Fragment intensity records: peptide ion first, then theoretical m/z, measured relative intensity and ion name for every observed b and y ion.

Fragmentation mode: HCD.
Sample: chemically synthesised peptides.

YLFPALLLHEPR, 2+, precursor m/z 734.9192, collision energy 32
• 175.12 8 "y1"
• 272.17 37 "y2"
• 277.15 65 "b2"
• 382.72 1 "y6++"
• 401.21 8 "y3"
• 424.22 5 "b3"
• 439.27 8 "y7++"
• 474.78 5 "y8++"
• 523.31 78 "y9++"
• 538.27 22 "y4"
• 592.31 1 "b5"
• 596.85 42 "y10++"
• 651.36 23 "y5"
• 653.39 2 "y11++"
• 705.40 2 "b6"
• 764.44 24 "y6"
• 818.48 2 "b7"
• 877.53 13 "y7"
• 948.56 16 "y8"
• 1045.62 100 "y9"
• 1068.62 1 "b9"
• 1192.68 20 "y10"
• 1197.67 2 "b10"
• 1305.77 1 "y11"

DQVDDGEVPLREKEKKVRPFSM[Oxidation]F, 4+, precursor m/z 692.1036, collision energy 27
• 166.09 4 "y1"
• 244.09 64 "b2"
• 343.16 8 "b3"
• 578.32 4 "y9++"
• 636.69 4 "y15+++"
• 642.84 1 "y10++"
• 669.71 5 "y16+++"
• 706.89 2 "y11++"
• 731.73 14 "y18+++"
• 770.08 20 "y19+++"
• 808.42 87 "y20+++"
• 841.44 100 "y21+++"
• 899.44 2 "y7"
• 954.53 5 "y15++"
• 1027.54 1 "y8"

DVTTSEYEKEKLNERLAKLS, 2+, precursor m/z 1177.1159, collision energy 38
• 215.10 100 "b2"
• 316.15 49 "b3"
• 347.23 18 "y3"
• 417.20 10 "b4"
• 633.27 9 "b6"
• 687.45 36 "y6"
• 714.93 9 "y12++"
• 816.49 19 "y7"
• 860.98 10 "y14++"
• 930.54 61 "y8"
• 969.02 13 "y16++"
• 1019.54 9 "y17++"
• 1043.62 63 "y9"
• 1070.07 18 "y18++"
• 1119.60 10 "y19++"
• 1171.72 79 "y10"
• 1300.76 45 "y11"
• 1428.85 36 "y12"
• 1557.90 10 "y13"

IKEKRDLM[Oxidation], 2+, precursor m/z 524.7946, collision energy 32
• 166.05 40 "y1"
• 242.19 9 "b2"
• 279.14 9 "y2"
• 371.23 7 "b3"
• 385.73 5 "b6++"
• 442.27 7 "b7++"
• 468.25 79 "y7++"
• 550.27 7 "y4"
• 678.36 20 "y5"
• 770.45 12 "b6"
• 807.40 100 "y6"
• 883.54 10 "b7"
• 935.50 17 "y7"